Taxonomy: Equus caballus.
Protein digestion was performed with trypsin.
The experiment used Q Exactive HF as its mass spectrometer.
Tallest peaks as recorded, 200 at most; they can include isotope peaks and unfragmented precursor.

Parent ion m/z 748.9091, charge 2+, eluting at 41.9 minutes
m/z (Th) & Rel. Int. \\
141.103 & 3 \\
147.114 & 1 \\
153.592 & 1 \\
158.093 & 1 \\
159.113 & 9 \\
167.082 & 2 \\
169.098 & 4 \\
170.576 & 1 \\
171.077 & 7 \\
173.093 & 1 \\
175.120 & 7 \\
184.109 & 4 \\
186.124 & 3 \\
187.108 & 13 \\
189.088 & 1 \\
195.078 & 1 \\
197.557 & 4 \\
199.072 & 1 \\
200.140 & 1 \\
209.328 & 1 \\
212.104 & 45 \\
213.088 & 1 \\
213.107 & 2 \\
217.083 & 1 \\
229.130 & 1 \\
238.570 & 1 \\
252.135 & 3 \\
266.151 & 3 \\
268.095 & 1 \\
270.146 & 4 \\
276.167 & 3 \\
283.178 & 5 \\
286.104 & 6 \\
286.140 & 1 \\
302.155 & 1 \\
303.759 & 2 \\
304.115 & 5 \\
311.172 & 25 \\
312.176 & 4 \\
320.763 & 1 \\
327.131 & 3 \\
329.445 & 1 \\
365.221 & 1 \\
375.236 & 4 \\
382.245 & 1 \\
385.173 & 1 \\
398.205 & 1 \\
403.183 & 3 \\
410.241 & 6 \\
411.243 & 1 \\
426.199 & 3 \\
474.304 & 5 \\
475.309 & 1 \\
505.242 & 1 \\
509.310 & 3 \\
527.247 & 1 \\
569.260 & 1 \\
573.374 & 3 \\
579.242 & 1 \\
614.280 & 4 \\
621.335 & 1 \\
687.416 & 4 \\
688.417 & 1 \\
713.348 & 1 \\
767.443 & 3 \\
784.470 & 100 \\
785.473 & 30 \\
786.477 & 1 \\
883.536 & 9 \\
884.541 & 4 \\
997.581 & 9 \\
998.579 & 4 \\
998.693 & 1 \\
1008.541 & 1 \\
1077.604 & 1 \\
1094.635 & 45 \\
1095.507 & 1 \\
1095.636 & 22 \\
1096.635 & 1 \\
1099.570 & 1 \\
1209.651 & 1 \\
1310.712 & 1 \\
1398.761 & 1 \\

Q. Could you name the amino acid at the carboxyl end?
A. Arginine, written R.

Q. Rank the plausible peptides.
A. VSTDPNVPNVVVTR
Match confidence: confident, 99%
Not ruled out: none in contention

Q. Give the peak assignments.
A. 175.120 y1+; 276.167 y2+; 375.236 y3+; 474.304 y4+; 573.374 y5+; 687.416 y6+; 784.470 y7+; 883.536 y8+; 997.581 y9+; 1094.635 y10+; 1310.712 y12+; 187.108 b2+; 403.183 b4+; 614.280 b6+; 713.348 b7+; 158.093 y1-NH3+; 767.443 y7-NH3+; 1077.604 y10-NH3+; 169.098 b2-H2O+; 270.146 b3-H2O+; 385.173 b4-H2O+; 159.113 a2+; 171.077 int. ST-H2O; 184.109 int. PN-CO; 189.088 int. ST; 199.072 int. TD-H2O; 212.104 int. PN; 213.088 int. DP; 217.083 int. TD; 286.104 int. STD-H2O; 304.115 int. STD; 311.172 int. PNV; 327.131 int. DPN; 410.241 int. VPNV; 426.199 int. DPNV; 509.310 int. PNVVV; 621.335 int. PNVPNV; 213.107 int. PN M+1; 312.176 int. PNV M+1; 411.243 int. VPNV M+1; 475.309 y4+ M+1; 688.417 y6+ M+1; 785.473 y7+ M+1; 786.477 y7+ M+2; 884.541 y8+ M+1; 998.579 y9+ M+1; 1095.636 y10+ M+1; 1096.635 y10+ M+2